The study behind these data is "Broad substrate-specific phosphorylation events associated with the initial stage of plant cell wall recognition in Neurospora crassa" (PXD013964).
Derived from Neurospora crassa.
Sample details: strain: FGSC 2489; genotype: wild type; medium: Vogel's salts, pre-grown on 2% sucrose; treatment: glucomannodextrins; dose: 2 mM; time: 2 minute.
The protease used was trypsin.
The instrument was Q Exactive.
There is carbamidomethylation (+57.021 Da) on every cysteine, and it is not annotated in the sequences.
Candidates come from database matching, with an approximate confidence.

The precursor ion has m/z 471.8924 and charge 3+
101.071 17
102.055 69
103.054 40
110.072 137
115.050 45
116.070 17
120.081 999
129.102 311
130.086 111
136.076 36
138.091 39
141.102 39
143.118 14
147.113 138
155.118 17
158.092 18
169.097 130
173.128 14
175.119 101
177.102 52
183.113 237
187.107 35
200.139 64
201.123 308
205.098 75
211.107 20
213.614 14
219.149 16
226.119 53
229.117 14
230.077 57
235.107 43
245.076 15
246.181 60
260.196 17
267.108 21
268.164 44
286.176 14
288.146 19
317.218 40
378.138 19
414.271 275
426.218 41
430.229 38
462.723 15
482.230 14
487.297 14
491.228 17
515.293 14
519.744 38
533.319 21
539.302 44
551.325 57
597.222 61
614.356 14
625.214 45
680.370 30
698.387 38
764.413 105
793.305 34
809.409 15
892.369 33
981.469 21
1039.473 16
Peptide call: EVFGGDEEHPAVK, 99%
Molecular formula: C62H92N16O22; Precursor mass error: -1.3 ppm; Backbone bonds with an ion: 11 of 12; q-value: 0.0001; Measured neutral mass: 1412.655 Da
Labelled peaks:
101.071 17 unassigned
102.055 69 a1
103.054 40 unassigned
110.072 137 immonium H
115.050 45 internal-GG
116.070 17 unassigned
120.081 999 immonium F
129.102 311 y1-H2O
130.086 111 y1-NH3
136.076 36 unassigned
138.091 39 unassigned
141.102 39 internal-PA-CO
143.118 14 unassigned
147.113 138 y1
155.118 17 unassigned
158.092 18 unassigned
169.097 130 internal-PA
173.128 14 unassigned
175.119 101 unassigned
177.102 52 internal-FG-CO
183.113 237 unassigned
187.107 35 unassigned
200.139 64 unassigned
201.123 308 a2
205.098 75 internal-FG
211.107 20 b2-H2O
213.614 14 unassigned
219.149 16 unassigned
226.119 53 unassigned
229.117 14 b2
230.077 57 internal-GGD
235.107 43 unassigned
245.076 15 internal-DE
246.181 60 y2
260.196 17 unassigned
267.108 21 internal-EH
268.164 44 internal-PAV
286.176 14 unassigned
288.146 19 unassigned
317.218 40 y3
378.138 19 unassigned
414.271 275 y4
426.218 41 unassigned
430.229 38 unassigned
462.723 15 y8^2+
482.230 14 y9-H2O^2+
487.297 14 unassigned
491.228 17 y9^2+
515.293 14 unassigned
519.744 38 y10^2+
533.319 21 unassigned
539.302 44 unassigned
551.325 57 y5
597.222 61 unassigned
614.356 14 unassigned
625.214 45 unassigned
680.370 30 y6
698.387 38 unassigned
764.413 105 unassigned
793.305 34 unassigned
809.409 15 y7
892.369 33 unassigned
981.469 21 y9
1039.473 16 unassigned